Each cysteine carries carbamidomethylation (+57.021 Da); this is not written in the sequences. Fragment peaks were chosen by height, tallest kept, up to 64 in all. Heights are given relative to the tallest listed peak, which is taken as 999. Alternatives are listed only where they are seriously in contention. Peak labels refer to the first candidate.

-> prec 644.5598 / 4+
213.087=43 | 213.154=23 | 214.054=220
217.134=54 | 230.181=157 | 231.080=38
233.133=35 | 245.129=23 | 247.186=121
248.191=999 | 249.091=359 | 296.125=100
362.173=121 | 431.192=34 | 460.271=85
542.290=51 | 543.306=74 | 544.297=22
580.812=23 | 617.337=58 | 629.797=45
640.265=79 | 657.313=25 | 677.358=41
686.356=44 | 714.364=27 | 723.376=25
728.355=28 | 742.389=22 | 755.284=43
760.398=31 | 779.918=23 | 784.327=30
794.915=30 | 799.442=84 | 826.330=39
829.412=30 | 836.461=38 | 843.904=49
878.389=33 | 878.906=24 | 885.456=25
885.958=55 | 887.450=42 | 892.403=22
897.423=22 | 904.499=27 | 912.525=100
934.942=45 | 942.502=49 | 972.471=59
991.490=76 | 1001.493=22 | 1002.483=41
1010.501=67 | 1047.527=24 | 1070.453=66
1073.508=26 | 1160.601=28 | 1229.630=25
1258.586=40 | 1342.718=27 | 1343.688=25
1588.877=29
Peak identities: 213.09: internal-DP | 217.13: internal-PF-28 | 230.18: y2-18 | 231.08: b2-18 | 245.13: internal-PF | 248.19: y2 | 249.09: b2 | 362.17: b3 | 431.19: internal-DPFA | 460.27: y4 | 543.31: y5-98 | 580.81: b10-98(2+) | 617.34: internal-PER[Label:13C(6)]LD | 629.80: b10(2+) | 887.45: y8 | 904.50: y9-98 | 1002.48: y9 | 1073.51: y10 | 1160.60: b10-98 | 1258.59: b10
What it could be: {"TM[Oxidation]IIS[Phospho]PER[Label:13C(6)]LDPFADGGK[Label:2H(4)]T[Phospho]PDPK[Label:2H(4)]": "fairly confident"}
Molecular formula: C99[13C]6H163[2H]8N27O41P2S | Monoisotopic mass: 2574.2025 Da | Mass error: +2.9 ppm | Share of listed intensity explained: 53% | Source protein: Splicing factor 3B subunit 1 (SF3B1, O75533) | Location: 125-146 | Precursor neutral mass: 2574.210 Da

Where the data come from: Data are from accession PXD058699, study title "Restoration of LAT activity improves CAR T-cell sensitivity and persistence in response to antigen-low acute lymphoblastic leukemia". The biological source of the sample is Homo sapiens. Conditions of this sample: strain: Jurkat (CD22BBz CAR clone) co-incubated with NALM6; material: cells; time: 15 min co-incubation; extract: phosphopeptides (TiO2 and Fe-NTA enrichment); fraction: high pH fraction 6. Proteins were cut into peptides with trypsin. MS2 spectra: HCD, acquired on Q Exactive HF-X.